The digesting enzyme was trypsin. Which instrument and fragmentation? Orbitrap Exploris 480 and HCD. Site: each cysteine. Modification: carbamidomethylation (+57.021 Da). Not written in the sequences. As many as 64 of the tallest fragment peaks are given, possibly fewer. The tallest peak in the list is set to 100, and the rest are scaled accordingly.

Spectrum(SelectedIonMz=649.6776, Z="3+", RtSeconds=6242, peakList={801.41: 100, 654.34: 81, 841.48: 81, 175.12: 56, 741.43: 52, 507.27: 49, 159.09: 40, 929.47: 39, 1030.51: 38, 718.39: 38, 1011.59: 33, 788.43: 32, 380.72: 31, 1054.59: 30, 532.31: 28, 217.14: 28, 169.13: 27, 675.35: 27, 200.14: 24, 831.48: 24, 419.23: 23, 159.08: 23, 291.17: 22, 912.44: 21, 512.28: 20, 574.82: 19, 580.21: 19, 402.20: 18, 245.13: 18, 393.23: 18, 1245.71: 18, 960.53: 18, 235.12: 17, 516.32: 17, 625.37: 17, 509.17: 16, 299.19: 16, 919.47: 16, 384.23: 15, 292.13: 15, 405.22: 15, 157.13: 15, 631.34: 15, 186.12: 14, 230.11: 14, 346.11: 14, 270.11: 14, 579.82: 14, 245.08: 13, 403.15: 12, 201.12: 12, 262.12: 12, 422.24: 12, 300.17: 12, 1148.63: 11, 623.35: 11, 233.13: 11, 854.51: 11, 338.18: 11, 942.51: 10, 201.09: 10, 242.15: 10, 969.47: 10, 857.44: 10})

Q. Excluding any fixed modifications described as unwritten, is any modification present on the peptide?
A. Modifications to report: none.

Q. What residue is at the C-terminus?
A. It is arginine (R).

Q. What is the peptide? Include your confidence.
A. GTEDIVSPHGIPLDLLDR (0.99)

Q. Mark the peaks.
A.
m/z 175.12: y1+ +R
m/z 516.32: y4+ +LLD
m/z 631.34: y5+ +D
m/z 841.48: y7+ +PL
m/z 1011.59: y9+ +GI
m/z 1148.63: y10+ +H
m/z 574.82: y10++
m/z 1245.71: y11+ +P
m/z 623.35: y11++
m/z 159.08: b2+ +GT
m/z 403.15: b4+ +ED
m/z 270.11: b3-H2O+
m/z 405.22: internal-PHGI

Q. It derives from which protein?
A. RuvB-like helicase (101739823, A0A8R1WGY9), residues 340 to 357.